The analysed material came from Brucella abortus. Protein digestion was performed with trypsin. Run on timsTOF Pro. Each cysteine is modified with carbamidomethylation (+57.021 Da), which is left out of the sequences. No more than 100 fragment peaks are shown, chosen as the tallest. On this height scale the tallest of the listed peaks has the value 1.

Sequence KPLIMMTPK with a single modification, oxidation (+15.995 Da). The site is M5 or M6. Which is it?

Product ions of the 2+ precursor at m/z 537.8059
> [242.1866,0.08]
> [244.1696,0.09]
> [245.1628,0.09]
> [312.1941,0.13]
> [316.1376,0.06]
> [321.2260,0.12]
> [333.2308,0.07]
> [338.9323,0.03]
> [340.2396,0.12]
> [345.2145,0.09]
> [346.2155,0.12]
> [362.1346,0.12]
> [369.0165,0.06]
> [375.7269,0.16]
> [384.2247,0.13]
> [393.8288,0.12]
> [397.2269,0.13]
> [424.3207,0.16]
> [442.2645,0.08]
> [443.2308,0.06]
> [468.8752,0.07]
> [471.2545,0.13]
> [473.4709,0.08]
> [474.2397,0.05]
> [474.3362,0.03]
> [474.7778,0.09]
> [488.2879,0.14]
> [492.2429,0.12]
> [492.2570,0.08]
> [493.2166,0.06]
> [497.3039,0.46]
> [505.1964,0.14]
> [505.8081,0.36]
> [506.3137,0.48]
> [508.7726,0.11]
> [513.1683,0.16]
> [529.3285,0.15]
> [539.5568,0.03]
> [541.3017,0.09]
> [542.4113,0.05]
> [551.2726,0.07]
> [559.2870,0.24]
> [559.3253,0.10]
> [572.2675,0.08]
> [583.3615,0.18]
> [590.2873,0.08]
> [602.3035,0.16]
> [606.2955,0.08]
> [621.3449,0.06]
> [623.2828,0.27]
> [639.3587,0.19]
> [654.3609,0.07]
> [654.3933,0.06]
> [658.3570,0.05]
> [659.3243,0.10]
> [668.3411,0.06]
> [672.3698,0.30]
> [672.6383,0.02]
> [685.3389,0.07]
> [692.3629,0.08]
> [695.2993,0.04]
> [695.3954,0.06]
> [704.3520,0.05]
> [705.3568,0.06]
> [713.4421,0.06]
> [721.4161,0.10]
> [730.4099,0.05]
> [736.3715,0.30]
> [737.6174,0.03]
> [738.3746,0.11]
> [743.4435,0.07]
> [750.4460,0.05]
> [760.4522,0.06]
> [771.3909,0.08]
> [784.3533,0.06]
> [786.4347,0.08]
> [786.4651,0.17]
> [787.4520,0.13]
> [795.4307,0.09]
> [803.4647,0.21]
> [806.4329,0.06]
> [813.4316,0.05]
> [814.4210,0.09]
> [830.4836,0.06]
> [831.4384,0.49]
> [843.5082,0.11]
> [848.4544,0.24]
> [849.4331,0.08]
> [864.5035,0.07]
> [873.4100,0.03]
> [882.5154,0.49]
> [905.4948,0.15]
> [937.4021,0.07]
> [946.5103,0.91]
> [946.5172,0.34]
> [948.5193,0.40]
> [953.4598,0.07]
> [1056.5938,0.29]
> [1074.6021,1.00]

Compatible with y4 at 492.2429 and b5 at 583.3615: M6. Not compatible: M5. site: M6 | peptide: KPLIMM(ox)TPK.

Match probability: 0.98
Annotated peaks: y2 = 244.1696, b3-18 = 321.2260, y3 = 345.2145, y4-18 = 474.2397, y4 = 492.2429, internal IMM(ox)T = 493.2166, prec-64(2+) = 505.8081, y5-64 = 559.2870, b5 = 583.3615, internal PLIMM(ox) = 602.3035, y5 = 623.2828, y6-64 = 672.3698, b6 = 730.4099, y6 = 736.3715, b7-18 = 813.4316, b7-17 = 814.4210, b7 = 831.4384, b8-64 = 864.5035, y8-64 = 882.5154, y8 = 946.5103, prec = 1074.6021